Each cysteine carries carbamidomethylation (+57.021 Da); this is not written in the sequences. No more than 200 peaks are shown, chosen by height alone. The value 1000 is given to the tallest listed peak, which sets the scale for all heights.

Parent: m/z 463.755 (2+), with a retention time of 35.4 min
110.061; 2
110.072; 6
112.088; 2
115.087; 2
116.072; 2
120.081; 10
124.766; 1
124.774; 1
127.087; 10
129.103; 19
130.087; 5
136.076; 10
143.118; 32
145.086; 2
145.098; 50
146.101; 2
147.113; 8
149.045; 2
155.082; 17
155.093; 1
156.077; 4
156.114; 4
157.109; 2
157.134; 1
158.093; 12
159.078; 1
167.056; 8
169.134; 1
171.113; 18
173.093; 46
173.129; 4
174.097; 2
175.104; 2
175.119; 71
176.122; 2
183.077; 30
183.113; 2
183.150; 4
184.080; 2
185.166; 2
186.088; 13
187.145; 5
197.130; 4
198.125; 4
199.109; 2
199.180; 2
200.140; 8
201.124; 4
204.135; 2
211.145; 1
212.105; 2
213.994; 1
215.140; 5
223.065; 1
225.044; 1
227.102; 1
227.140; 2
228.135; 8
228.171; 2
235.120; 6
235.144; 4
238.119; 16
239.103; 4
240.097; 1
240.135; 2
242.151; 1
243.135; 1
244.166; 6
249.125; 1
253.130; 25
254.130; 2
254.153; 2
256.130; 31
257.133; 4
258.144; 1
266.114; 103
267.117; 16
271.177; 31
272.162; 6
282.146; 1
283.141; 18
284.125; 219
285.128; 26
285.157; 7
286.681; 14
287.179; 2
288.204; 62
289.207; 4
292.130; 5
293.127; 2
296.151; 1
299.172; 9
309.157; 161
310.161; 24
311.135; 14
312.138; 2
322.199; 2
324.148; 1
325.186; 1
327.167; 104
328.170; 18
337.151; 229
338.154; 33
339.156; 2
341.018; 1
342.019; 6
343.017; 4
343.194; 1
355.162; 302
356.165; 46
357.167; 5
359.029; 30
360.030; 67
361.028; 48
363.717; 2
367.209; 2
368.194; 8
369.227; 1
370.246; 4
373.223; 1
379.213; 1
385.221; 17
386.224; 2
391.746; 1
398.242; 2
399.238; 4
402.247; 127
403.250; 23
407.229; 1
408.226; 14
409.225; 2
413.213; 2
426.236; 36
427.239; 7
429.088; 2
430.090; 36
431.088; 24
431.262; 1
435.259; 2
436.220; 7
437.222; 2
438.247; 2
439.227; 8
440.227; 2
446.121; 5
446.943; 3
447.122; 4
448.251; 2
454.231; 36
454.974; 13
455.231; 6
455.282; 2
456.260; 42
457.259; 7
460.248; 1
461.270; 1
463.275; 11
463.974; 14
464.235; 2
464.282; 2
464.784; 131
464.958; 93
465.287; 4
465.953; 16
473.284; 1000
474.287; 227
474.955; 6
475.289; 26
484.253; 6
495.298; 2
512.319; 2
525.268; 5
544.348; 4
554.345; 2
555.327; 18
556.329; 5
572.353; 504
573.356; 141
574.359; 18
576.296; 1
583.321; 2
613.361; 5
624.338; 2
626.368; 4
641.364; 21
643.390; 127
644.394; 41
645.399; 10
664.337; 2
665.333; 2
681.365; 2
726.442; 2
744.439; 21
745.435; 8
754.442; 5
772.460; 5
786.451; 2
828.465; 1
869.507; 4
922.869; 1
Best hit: [-17.0265]-QATAVANLR (confidence 99%)
Modifications: cyclisation to pyroglutamate on the N-terminus
Calculated mass: 925.4981 Da
Matched intensity: 78%
Protein: Zinc finger and BTB domain-containing protein 46 (ZBTB46, Q86UZ6)
Neutral mass: 925.495 Da
Fragment assignments: 112.088 [imm. R-NH3], 143.118 [int. AV-CO], 145.098 [int. AT-CO], 146.101 [int. AT-CO 13C], 155.082 [a(2)], 157.109 [y(1)-H2O], 158.093 [y(1)-NH3], 171.113 [int. AV], 173.093 [int. AT], 174.097 [int. AT 13C], 175.119 [y(1)], 176.122 [y(1) 13C], 183.077 [b(2)], 184.080 [b(2) 13C], 186.088 [int. AN], 200.140 [int. NL-CO], 228.135 [int. NL], 242.151 [int. AVA], 254.153 [int. TAV-H2O], 256.130 [a(3)], 257.133 [a(3) 13C], 266.114 [b(3)-H2O], 267.117 [b(3)-H2O 13C], 271.177 [y(2)-NH3], 272.162 [int. TAV], 284.125 [b(3)], 285.128 [b(3) 13C], 285.157 [int. VAN], 286.681 [y(5)++], 288.204 [y(2)], 289.207 [y(2) 13C], 299.172 [int. ANL], 322.199 [y(6)++], 327.167 [a(4)], 328.170 [a(4) 13C], 337.151 [b(4)-H2O], 338.154 [b(4)-H2O 13C], 339.156 [b(4)-H2O 13C2], 355.162 [b(4)], 356.165 [b(4) 13C], 357.167 [b(4) 13C2], 363.717 [y(7)-H2O++], 385.221 [y(3)-NH3], 386.224 [y(3)-NH3 13C], 398.242 [int. VANL], 399.238 [y(8)-H2O++], 402.247 [y(3)], 403.250 [y(3) 13C], 426.236 [a(5)], 427.239 [a(5) 13C], 436.220 [b(5)-H2O], 437.222 [b(5)-H2O 13C], 454.231 [b(5)], 455.231 [b(5) 13C], 456.260 [y(4)-NH3], 473.284 [y(4)], 474.287 [y(4) 13C], 475.289 [y(4) 13C2], 525.268 [b(6)], 555.327 [y(5)-NH3], 556.329 [y(5)-NH3 13C], 572.353 [y(5)], 573.356 [y(5) 13C], 574.359 [y(5) 13C2], 626.368 [y(6)-NH3], 643.390 [y(6)], 644.394 [y(6) 13C], 645.399 [y(6) 13C2], 744.439 [y(7)]

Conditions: Species of origin: Homo sapiens. The technique used to fragment the peptides was HCD.